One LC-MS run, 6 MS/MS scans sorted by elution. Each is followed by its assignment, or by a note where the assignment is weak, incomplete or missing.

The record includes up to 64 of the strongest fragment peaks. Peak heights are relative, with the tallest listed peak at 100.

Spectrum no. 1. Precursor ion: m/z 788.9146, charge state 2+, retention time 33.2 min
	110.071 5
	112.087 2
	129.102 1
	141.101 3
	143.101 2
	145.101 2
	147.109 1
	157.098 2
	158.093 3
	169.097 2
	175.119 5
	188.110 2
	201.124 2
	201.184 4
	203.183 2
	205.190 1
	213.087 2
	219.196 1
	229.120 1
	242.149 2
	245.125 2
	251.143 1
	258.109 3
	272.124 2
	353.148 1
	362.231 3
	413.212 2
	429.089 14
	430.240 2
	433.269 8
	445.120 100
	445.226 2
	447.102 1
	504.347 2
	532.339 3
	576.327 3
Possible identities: no reliable match
Observed mass: 1575.815 Da

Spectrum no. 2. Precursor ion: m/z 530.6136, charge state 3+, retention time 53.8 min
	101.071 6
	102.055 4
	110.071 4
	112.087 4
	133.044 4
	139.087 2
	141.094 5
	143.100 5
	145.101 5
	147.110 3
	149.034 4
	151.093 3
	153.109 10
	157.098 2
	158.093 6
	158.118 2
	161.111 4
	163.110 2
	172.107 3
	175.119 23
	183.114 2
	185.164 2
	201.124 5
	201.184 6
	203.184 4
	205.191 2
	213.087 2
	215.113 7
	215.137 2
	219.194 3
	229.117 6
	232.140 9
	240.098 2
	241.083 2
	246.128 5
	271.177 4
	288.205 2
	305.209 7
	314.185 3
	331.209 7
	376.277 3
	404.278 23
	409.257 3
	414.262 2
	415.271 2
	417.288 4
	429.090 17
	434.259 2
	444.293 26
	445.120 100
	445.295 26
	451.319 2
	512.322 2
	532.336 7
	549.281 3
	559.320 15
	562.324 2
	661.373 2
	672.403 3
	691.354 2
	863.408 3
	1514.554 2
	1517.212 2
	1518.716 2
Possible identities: not identified
Observed mass: 1588.819 Da

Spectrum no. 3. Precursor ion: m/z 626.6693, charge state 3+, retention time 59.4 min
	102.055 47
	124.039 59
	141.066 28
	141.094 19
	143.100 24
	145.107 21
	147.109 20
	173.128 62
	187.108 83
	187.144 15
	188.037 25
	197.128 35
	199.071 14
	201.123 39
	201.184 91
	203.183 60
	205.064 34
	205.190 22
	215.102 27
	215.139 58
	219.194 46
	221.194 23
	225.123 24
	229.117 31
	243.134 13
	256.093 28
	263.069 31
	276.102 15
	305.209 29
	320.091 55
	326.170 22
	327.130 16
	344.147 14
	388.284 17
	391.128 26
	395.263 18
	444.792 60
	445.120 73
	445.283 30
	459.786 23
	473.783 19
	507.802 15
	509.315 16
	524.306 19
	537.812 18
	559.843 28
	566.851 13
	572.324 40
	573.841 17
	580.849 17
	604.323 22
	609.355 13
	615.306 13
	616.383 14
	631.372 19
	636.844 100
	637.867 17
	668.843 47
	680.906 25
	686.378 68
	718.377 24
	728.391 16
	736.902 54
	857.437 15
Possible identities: no reliable match
Observed mass: 1876.986 Da

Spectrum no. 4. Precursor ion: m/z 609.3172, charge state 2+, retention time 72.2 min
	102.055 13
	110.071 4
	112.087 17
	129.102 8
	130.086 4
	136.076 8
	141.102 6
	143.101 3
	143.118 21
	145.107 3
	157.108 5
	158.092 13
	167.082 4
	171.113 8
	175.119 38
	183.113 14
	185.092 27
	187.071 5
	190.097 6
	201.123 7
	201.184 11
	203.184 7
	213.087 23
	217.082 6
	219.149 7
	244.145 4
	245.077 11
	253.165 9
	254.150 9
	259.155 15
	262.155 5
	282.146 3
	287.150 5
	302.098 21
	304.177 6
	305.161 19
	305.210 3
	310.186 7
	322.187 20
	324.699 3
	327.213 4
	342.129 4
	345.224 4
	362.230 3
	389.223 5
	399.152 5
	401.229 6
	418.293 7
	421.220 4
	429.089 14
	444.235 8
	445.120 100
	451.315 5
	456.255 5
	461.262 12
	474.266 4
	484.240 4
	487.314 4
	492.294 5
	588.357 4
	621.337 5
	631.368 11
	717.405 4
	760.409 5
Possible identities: no reliable match
Observed mass: 1216.620 Da

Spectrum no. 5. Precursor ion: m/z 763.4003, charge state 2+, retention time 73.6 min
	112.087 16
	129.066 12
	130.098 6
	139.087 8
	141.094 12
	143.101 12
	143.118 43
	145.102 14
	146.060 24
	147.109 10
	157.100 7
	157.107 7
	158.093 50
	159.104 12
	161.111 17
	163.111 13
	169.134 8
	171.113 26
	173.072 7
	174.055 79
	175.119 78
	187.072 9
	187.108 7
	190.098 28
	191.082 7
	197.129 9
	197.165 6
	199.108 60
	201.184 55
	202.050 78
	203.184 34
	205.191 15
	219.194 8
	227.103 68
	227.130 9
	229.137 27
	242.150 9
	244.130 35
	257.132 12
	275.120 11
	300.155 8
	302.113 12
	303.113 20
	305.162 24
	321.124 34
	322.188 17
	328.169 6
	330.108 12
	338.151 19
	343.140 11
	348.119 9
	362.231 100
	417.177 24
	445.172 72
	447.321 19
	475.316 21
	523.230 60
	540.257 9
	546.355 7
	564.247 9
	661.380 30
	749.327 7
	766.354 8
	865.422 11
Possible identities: unassigned
Observed mass: 1524.786 Da

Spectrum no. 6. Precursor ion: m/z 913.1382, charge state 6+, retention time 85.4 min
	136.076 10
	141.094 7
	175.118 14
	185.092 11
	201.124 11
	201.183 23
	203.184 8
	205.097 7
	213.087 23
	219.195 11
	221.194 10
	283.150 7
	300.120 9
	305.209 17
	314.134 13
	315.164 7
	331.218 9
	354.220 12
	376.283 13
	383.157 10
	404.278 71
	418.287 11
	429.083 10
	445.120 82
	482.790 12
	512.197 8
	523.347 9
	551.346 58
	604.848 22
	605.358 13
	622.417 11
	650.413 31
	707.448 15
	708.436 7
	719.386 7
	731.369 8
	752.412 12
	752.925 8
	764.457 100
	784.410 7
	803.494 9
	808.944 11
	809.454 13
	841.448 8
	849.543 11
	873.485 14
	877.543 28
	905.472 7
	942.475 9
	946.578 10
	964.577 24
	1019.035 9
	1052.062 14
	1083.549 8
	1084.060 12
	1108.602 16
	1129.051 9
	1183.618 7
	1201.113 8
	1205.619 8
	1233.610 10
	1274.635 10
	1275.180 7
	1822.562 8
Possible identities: unidentified
Observed mass: 5472.786 Da

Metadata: The sample was obtained from Rattus rattus. Conditions of this sample: material: INS-1E insulinoma cells; strain: INS-1E. For digestion, trypsin was used. These are HCD spectra acquired on LTQ Orbitrap Velos.